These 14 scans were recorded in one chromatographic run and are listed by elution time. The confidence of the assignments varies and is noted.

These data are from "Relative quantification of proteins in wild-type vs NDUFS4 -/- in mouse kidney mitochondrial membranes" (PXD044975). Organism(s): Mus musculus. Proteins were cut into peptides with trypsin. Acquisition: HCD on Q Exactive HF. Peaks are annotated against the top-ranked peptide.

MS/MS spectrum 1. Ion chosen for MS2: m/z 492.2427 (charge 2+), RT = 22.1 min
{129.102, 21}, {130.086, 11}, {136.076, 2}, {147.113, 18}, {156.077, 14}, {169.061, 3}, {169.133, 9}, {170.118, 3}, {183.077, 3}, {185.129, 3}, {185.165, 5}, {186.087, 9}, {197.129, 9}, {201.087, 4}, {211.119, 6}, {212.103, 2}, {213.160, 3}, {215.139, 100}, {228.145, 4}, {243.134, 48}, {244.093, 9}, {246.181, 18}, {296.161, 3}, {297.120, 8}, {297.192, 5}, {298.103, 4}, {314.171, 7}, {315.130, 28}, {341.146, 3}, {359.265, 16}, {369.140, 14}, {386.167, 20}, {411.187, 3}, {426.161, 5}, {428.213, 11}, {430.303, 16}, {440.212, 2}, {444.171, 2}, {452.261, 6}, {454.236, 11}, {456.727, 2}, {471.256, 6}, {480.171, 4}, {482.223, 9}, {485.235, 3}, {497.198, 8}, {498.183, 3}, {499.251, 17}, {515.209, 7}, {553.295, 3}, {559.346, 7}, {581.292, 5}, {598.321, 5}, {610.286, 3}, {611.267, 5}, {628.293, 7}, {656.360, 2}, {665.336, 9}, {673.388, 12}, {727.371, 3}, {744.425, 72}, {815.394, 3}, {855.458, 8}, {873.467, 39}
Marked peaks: 815.394 (y7+), 456.727 (y8++)
Interpretation: APDADELPR, 0.35; else anything else, 0.65

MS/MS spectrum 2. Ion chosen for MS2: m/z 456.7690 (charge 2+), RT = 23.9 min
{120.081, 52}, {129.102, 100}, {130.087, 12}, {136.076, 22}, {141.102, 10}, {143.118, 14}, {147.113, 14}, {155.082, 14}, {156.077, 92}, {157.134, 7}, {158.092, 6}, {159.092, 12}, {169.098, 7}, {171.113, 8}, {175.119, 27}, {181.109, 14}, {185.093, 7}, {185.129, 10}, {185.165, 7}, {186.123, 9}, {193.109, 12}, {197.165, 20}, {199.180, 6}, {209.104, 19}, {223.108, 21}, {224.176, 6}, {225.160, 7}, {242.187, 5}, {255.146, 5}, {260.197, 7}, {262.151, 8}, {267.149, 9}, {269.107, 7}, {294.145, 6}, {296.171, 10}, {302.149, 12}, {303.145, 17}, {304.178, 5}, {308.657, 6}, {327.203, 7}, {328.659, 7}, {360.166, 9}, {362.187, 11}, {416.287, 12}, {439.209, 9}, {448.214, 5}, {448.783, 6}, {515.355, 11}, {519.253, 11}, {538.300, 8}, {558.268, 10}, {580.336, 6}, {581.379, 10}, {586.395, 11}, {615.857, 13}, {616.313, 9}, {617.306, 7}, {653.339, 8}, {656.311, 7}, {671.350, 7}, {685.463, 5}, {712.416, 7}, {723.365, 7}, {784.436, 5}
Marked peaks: 156.077 (y1+), 303.145 (y2+), 360.166 (y3+), 558.268 (y5+), 671.350 (y6+), 784.436 (y7+), 242.187 (b2+), 439.209 (y4-H2O+), 653.339 (y6-H2O+), 224.176 (b2-H2O+), 225.160 (b2-NH3+), 302.149 (internal PGF), 120.081 (imm F)
Interpretation: KLLTPGFH, 0.99

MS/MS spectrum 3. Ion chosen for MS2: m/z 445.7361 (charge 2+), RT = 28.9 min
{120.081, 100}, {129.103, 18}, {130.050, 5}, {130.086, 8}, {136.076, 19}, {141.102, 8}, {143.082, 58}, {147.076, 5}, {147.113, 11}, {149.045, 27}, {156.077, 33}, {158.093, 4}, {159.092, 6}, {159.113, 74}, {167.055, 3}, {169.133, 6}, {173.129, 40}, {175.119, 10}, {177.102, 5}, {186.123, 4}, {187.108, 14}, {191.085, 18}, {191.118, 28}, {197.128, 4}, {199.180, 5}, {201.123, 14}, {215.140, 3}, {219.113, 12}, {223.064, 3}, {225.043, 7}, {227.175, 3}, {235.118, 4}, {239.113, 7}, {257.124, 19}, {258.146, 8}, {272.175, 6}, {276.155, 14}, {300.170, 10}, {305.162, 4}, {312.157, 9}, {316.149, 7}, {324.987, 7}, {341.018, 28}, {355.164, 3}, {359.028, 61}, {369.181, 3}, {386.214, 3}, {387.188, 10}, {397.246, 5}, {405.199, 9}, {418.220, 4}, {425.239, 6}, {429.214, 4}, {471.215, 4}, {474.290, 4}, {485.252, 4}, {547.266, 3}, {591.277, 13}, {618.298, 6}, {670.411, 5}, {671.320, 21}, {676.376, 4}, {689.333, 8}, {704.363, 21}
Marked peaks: 147.113 (y1+), 276.155 (y2+), 405.199 (y3+), 591.277 (y4+), 704.363 (y5+), 187.108 (b2+), 129.103 (y1-H2O+), 130.086 (y1-NH3+), 258.146 (y2-H2O+), 387.188 (y3-H2O+), 159.113 (a2+), 429.214 (internal LWE), 159.092 (imm W)
Interpretation: SVLWEEK, 0.99

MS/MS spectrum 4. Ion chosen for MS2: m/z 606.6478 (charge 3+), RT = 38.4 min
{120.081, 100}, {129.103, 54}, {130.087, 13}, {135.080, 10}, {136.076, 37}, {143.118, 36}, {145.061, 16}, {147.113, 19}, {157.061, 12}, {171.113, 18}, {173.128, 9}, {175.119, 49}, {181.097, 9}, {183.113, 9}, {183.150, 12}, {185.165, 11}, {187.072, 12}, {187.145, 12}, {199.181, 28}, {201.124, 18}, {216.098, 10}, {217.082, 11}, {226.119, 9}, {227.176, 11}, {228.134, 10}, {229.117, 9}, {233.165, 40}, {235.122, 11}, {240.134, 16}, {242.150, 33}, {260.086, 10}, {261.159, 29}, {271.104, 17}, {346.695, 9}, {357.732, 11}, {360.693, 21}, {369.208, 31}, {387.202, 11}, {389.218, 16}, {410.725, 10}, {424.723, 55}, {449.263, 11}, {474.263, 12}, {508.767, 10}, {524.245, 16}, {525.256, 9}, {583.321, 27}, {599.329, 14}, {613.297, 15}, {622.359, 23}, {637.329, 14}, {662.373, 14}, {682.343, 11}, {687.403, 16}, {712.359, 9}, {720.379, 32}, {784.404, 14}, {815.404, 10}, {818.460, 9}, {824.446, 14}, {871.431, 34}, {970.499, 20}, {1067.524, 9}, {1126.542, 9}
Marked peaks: 175.119 (y1+), 524.245 (y4+), 637.329 (y5+), 784.404 (y6+), 871.431 (y7+), 970.499 (y8+), 583.321 (b5+), 720.379 (b6+), 360.693 (b6++), 424.723 (b7++), 508.767 (b9-H2O++), 120.081 (imm F)
Interpretation: RPESLHQVSFLFSDR, 0.99

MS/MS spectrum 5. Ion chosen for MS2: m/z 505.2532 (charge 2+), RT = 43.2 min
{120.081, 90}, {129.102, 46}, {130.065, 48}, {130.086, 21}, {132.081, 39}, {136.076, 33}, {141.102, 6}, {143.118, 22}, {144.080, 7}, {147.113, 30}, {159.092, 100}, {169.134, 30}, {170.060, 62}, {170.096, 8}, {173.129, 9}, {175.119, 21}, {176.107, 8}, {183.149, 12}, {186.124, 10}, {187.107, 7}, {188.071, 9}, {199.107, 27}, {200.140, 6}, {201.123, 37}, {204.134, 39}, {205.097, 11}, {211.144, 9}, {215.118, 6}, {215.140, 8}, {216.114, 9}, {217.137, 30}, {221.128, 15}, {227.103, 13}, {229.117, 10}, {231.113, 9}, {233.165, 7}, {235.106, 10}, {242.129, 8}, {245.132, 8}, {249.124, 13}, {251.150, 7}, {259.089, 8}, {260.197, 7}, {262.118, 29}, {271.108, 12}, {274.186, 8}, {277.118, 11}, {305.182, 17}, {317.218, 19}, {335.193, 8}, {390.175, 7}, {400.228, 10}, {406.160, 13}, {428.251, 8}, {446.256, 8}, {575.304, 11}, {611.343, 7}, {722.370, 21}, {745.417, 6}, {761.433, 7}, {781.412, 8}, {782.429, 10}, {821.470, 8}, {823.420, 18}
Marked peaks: 147.113 (y1+), 204.134 (y2+), 317.218 (y3+), 446.256 (y4+), 575.304 (y5+), 722.370 (y6+), 823.420 (y7+), 129.102 (y1-H2O+), 130.086 (y1-NH3+), 186.124 (y2-H2O+), 187.107 (y2-NH3+), 428.251 (y4-H2O+), 215.118 (y4-NH3++), 406.160 (internal FEE), 120.081 (imm F), 159.092 (imm W)
Interpretation: WTFEELGK, 0.98

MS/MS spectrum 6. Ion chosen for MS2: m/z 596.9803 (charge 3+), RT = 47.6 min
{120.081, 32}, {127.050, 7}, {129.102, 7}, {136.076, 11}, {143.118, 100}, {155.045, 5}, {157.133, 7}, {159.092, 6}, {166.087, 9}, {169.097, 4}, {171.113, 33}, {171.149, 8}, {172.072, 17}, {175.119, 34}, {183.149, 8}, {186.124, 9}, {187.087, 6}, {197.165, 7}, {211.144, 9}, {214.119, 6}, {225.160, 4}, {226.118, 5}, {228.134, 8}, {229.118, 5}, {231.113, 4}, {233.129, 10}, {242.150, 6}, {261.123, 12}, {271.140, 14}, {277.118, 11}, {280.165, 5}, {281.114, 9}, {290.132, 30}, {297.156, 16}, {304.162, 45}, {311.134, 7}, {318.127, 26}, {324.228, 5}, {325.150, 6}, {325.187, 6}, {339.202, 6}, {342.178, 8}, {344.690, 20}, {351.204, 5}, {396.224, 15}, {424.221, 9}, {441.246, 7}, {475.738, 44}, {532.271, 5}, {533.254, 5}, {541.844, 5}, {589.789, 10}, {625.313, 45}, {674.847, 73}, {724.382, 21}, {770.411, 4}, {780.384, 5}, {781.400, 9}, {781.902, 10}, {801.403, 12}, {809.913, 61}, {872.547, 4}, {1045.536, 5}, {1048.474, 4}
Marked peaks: 175.119 (y1+), 304.162 (y2+), 532.271 (y4+), 344.690 (y5++), 475.738 (y7++), 533.254 (y8++), 589.789 (y9++), 625.313 (y10++), 674.847 (y11++), 724.382 (y12++), 781.400 (y13++), 809.913 (y14++), 171.113 (b2+), 228.134 (b3+), 342.178 (b4+), 441.246 (b5+), 1048.474 (y8-NH3+), 801.403 (y14-NH3++), 325.150 (b4-NH3+), 424.221 (b5-NH3+), 143.118 (a2+), 172.072 (internal GN), 186.124 (internal NV-CO), 214.119 (internal NV), 229.118 (internal LD), 271.140 (internal GNV), 120.081 (imm F), 781.902 (y13++ M+1)
Interpretation: GLGNVVALDFDRVEER, 0.99

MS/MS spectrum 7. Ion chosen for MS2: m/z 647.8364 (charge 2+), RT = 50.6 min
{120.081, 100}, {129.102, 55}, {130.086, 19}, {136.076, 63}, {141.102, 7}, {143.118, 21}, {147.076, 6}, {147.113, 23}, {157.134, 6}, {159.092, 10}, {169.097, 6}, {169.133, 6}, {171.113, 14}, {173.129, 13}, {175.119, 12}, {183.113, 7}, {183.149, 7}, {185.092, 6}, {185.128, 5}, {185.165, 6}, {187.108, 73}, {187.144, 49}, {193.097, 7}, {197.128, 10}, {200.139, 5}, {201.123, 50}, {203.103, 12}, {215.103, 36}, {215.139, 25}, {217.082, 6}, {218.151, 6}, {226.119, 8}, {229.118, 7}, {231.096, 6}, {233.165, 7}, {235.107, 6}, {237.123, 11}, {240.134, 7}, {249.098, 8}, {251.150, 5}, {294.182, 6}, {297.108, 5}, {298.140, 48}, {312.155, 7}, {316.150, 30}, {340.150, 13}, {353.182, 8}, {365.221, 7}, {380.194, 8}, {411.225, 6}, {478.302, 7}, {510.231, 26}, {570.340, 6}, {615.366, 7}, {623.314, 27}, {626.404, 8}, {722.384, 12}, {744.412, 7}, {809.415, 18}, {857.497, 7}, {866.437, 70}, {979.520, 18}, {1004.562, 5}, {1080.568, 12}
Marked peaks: 297.108 (y2+), 510.231 (y4+), 623.314 (y5+), 722.384 (y6+), 809.415 (y7+), 866.437 (y8+), 979.520 (y9+), 1080.568 (y10+), 215.103 (b2+), 316.150 (b3+), 353.182 (y6-NH3++), 298.140 (b3-H2O+), 411.225 (b4-H2O+), 187.108 (a2+), 143.118 (internal LG-CO), 171.113 (internal LG), 173.129 (internal VT-CO), 183.113 (internal VT-H2O), 187.144 (internal TL-CO), 197.128 (internal TL-H2O), 201.123 (internal VT), 215.139 (internal TL), 136.076 (imm Y)
Interpretation: DVTLGSVLGRYD, 0.99

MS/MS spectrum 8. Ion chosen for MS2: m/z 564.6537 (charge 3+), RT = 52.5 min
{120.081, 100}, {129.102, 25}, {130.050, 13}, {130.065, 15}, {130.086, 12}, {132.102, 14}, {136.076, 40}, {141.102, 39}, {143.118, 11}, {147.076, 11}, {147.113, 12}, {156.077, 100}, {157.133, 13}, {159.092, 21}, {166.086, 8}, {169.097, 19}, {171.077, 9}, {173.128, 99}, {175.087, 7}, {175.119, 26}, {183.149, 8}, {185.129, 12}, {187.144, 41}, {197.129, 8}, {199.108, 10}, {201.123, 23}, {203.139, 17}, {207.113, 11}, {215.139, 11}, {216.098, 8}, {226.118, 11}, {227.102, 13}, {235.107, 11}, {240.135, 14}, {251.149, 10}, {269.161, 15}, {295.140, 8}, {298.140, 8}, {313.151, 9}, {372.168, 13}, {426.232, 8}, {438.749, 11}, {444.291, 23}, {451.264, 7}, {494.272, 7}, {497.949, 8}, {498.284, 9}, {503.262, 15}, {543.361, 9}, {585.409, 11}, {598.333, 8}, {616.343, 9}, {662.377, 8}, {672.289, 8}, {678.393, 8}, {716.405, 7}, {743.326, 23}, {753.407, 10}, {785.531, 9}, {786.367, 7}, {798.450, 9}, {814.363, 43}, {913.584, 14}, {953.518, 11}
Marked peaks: 156.077 (y1+), 269.161 (y2+), 503.262 (y4+), 616.343 (y5+), 753.407 (y6+), 953.518 (y8+), 662.377 (y12++), 497.949 (y14+++), 201.123 (b2+), 426.232 (b5+), 251.149 (y2-H2O+), 173.128 (a2+), 216.098 (internal AGS), 226.118 (internal PAG), 313.151 (internal PAGS), 451.264 (internal ISLH), 136.076 (imm Y), 498.284 (y14+++ M+1)
Interpretation: SLPAGSLISLHIYALH, 0.99

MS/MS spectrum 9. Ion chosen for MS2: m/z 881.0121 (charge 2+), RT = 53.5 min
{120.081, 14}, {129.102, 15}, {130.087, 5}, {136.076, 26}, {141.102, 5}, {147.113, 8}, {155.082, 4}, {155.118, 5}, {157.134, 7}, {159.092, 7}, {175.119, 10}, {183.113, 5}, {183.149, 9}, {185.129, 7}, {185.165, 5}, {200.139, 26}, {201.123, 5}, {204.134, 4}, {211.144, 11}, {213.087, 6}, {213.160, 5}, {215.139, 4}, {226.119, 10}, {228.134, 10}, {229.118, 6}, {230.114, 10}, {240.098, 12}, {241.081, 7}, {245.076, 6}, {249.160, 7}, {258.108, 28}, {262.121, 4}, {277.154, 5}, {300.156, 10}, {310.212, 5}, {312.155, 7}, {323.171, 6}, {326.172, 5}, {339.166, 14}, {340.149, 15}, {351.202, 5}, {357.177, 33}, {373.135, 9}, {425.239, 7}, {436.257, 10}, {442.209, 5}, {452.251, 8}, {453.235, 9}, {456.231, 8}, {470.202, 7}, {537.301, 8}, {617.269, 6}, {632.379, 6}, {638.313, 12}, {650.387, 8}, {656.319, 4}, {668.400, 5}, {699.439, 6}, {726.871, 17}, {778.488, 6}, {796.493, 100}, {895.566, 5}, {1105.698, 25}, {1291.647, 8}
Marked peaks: 147.113 (y1+), 699.439 (y6+), 796.493 (y7+), 895.566 (y8+), 1105.698 (y10+), 258.108 (b2+), 357.177 (b3+), 656.319 (b6+), 129.102 (y1-H2O+), 130.087 (y1-NH3+), 778.488 (y7-H2O+), 240.098 (b2-H2O+), 241.081 (b2-NH3+), 339.166 (b3-H2O+), 340.149 (b3-NH3+), 452.251 (b4-H2O+), 453.235 (b4-NH3+), 638.313 (b6-H2O+), 230.114 (a2+), 157.134 (internal LA-CO), 183.149 (internal PL-CO), 185.129 (internal LA), 185.165 (internal VL-CO), 201.123 (internal EV-CO), 211.144 (internal PL), 213.087 (internal DP), 213.160 (internal VL), 215.139 (internal LT), 226.119 (internal PQ), 229.118 (internal EV), 300.156 (internal LAD), 310.212 (internal PLV), 323.171 (internal PPQ), 326.172 (internal DPL), 425.239 (internal DPLV), 436.257 (internal PPQL), 537.301 (internal PPQLT), 632.379 (internal PLVPPQ), 650.387 (internal PPQLTI)
Interpretation: QEVLADPLVPPQLTIK, 0.90

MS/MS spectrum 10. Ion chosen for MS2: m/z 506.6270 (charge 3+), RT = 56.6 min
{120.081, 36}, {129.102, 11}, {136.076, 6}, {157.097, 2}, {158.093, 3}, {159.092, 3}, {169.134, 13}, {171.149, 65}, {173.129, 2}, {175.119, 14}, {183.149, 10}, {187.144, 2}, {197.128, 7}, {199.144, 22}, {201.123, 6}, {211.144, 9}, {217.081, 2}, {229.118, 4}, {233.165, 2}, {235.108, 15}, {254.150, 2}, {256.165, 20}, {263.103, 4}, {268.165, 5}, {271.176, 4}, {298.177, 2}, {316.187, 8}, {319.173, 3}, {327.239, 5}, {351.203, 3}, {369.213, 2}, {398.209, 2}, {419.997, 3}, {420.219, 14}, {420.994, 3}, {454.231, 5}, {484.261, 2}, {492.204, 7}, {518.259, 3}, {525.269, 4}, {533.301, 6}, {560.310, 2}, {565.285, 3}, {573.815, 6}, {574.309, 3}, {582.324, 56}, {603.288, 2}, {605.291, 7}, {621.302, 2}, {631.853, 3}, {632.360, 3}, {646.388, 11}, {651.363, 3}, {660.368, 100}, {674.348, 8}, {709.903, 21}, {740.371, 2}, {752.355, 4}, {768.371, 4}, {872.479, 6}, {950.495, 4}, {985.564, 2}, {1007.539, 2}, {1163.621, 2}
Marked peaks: 175.119 (y1+), 319.173 (y3+), 420.219 (y4+), 533.301 (y5+), 646.388 (y6+), 484.261 (y9++), 582.324 (y11++), 631.853 (y12++), 660.368 (y13++), 709.903 (y14++), 199.144 (b2+), 256.165 (b3+), 872.479 (b9+), 985.564 (b10+), 158.093 (y1-NH3+), 950.495 (y9-NH3+), 573.815 (y11-NH3++), 651.363 (y13-H2O++), 171.149 (a2+), 129.102 (internal VG-CO), 157.097 (internal VG), 169.134 (internal VP-CO), 197.128 (internal VP), 254.150 (internal GVP), 268.165 (internal PVA), 518.259 (internal PVALD(na)), 632.360 (y12++ M+1)
Interpretation: VVGVPVALDLITSGR + a sodium ion in place of a proton (+21.982 Da) (site open), 0.90

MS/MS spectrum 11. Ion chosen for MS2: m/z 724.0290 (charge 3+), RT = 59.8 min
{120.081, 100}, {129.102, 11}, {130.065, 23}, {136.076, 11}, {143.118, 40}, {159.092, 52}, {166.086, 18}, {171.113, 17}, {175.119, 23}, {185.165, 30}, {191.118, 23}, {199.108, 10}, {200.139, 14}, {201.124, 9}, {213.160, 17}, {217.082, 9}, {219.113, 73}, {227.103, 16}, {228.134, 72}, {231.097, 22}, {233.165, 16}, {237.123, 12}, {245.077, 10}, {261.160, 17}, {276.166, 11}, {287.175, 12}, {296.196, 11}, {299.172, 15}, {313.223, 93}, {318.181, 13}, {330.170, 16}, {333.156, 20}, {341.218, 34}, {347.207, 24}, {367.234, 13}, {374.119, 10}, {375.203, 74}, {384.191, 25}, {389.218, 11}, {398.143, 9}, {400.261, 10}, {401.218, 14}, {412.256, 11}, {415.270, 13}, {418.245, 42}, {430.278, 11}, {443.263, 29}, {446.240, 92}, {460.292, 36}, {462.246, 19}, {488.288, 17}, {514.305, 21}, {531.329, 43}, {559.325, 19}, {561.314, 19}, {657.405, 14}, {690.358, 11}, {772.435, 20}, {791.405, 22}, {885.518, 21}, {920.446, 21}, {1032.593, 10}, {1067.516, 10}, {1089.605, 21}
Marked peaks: 175.119 (y1+), 276.166 (y2+), 462.246 (y3+), 561.314 (y4+), 690.358 (y5+), 791.405 (y6+), 920.446 (y7+), 1067.516 (y8+), 213.160 (b2+), 296.196 (b3-H2O+), 185.165 (a2+), 120.081 (imm F), 159.092 (imm W)
Interpretation: LVTEVFPESTFETEVWTR, 0.99

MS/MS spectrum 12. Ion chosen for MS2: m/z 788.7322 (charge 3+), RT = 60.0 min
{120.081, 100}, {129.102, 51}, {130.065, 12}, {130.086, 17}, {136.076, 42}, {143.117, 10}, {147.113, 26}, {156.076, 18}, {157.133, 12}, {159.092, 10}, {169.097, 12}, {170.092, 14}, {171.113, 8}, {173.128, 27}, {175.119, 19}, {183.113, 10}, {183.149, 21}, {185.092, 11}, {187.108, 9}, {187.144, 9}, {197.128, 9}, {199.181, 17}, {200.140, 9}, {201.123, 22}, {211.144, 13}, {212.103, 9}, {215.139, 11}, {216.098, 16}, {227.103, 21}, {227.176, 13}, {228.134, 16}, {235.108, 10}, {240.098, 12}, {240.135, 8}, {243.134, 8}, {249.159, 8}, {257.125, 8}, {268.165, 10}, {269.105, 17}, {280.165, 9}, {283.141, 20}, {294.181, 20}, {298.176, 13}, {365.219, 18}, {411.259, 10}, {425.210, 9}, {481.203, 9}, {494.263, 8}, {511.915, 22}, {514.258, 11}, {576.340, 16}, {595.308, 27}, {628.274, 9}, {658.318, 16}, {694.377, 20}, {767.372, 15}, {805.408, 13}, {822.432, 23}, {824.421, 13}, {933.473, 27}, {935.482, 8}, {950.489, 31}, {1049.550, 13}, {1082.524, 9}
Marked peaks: 147.113 (y1+), 294.181 (y2+), 365.219 (y3+), 183.113 (y3++), 494.263 (y4+), 595.308 (y5+), 694.377 (y6+), 822.432 (y7+), 950.489 (y8+), 216.098 (b3+), 129.102 (y1-H2O+), 130.086 (y1-NH3+), 805.408 (y7-NH3+), 933.473 (y8-NH3+), 481.203 (b6-NH3+), 628.274 (b7-NH3+), 283.141 (internal PAN), 658.318 (internal PANFLD), 120.081 (imm F)
Interpretation: GGTPANFLDVGGGATVQQVTEAFK, 0.90

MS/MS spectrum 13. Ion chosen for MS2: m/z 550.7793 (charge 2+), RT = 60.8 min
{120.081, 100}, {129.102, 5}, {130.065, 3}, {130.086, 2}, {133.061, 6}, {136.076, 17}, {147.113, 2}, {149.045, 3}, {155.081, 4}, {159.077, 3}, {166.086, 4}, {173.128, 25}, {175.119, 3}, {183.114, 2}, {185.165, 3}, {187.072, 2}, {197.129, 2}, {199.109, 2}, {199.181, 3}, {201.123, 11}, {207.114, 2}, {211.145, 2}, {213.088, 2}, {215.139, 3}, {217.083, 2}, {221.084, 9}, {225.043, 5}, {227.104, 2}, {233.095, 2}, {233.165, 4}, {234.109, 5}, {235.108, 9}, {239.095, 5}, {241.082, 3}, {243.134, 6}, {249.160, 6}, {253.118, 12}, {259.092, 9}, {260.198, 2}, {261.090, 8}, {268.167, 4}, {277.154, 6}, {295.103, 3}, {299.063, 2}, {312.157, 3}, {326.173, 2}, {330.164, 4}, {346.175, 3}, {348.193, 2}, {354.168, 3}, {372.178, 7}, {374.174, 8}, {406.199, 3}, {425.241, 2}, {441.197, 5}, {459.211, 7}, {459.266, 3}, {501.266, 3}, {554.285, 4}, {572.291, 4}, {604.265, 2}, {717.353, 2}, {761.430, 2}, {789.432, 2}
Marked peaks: 253.118 (y2+), 201.123 (b2+), 330.164 (b3+), 459.211 (b4+), 572.291 (b5+), 235.108 (y2-H2O+), 348.193 (y3-H2O+), 183.114 (b2-H2O+), 312.157 (b3-H2O+), 441.197 (b4-H2O+), 554.285 (b5-H2O+), 717.353 (b6-H2O+), 173.128 (a2+), 215.139 (internal LE-CO), 241.082 (internal EE-H2O), 243.134 (internal LE), 249.160 (internal IY-CO), 259.092 (internal EE), 277.154 (internal IY), 354.168 (internal LEE-H2O), 372.178 (internal LEE), 406.199 (internal EIY), 120.081 (imm F), 136.076 (imm Y)
Interpretation: SLEEIYLFS, 0.98

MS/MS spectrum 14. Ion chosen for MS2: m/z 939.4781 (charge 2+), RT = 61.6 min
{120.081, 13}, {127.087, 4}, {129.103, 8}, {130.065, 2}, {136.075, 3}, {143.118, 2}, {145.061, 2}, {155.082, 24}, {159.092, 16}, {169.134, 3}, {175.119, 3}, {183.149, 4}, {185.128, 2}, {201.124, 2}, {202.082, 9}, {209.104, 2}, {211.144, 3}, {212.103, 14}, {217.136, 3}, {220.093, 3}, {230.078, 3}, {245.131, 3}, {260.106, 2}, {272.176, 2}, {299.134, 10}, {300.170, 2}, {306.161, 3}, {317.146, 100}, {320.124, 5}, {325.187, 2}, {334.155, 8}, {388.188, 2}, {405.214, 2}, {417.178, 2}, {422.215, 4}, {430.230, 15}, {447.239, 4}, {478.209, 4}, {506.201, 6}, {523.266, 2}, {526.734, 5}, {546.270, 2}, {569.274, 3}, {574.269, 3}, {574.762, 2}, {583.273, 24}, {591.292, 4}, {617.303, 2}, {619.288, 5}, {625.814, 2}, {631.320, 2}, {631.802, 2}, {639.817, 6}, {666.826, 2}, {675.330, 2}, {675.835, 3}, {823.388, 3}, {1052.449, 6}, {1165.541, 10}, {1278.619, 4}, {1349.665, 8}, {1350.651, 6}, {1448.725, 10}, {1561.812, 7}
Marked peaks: 220.093 (y3+), 317.146 (y4+), 430.230 (y5+), 209.104 (b2+), 422.215 (b5+), 523.266 (b6+), 823.388 (b9+), 1052.449 (b11+), 526.734 (b11++), 1165.541 (b12+), 583.273 (b12++), 1278.619 (b13+), 639.817 (b13++), 1349.665 (b14+), 675.330 (b14++), 1448.725 (b15+), 1561.812 (b16+), 145.061 (y2-H2O+), 202.082 (y3-H2O+), 299.134 (y4-H2O+), 619.288 (b8-H2O+), 574.269 (b12-H2O++), 574.762 (b12-NH3++), 666.826 (b14-NH3++), 127.087 (internal PG-CO), 155.082 (internal PG), 183.149 (internal IP-CO), 185.128 (internal LA), 201.124 (internal VT), 211.144 (internal IP), 212.103 (internal PGG), 230.078 (internal DN), 325.187 (internal IPGG), 159.092 (imm W)
Interpretation: HAGGVTGGWDNLLAVIPGGS, 0.99